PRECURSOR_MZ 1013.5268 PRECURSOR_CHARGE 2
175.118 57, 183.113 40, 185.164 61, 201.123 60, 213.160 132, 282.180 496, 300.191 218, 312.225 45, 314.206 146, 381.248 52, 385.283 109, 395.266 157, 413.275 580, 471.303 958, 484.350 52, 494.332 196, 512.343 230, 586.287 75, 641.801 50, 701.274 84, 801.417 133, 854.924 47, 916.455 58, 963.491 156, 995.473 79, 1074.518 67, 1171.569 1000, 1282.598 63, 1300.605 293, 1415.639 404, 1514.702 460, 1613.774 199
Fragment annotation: y1 (175.118), y4 (471.303), y7 (801.417), y8 (916.455), y10 (1074.518), y11 (1171.569), y11 2+ (586.287), y12 (1300.605), y13 (1415.639), y14 (1514.702), y15 (1613.774), b2 (201.123), b3 (300.191), b4 (413.275), b5 (512.343), y12-H2O (1282.598), y12-H2O 2+ (641.801), y16-H2O 2+ (854.924), b2-H2O (183.113), b3-H2O (282.180), b4-H2O (395.266), b5-H2O (494.332), a5 (484.350), int(VL-CO) (185.164), int(VL) (213.160), int(VLV) (312.225), int(TVL) (314.206)
Suggested sequence: VTVLVVDEPGTDNTDPAKR
Posterior probability: 99%
Calculated mass: 2025.0378 Da | Explained intensity: 93% | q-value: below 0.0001 | Source protein: UspA domain-containing protein (CHLRE_15g638400v5, A0A2K3CWT8) | Position in protein: 83-101 | Taxon: Chlamydomonas reinhardtii | Neutral mass: 2025.039 Da | Residues the ladder does not order: V1-T2, G10-T11, N13-D15, P16-K18

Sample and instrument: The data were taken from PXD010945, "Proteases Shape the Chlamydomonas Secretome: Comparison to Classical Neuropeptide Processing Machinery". Source organism: Chlamydomonas reinhardtii. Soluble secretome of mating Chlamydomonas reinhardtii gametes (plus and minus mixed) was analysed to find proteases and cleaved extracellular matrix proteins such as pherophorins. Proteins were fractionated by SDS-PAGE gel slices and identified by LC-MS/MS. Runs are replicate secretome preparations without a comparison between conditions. Conditions of this sample: material: soluble secretome of mating gametes; extract: SDS-PAGE gel slice, tryptic digest. Enzyme used for proteolysis: trypsin. Acquired on Orbitrap Fusion.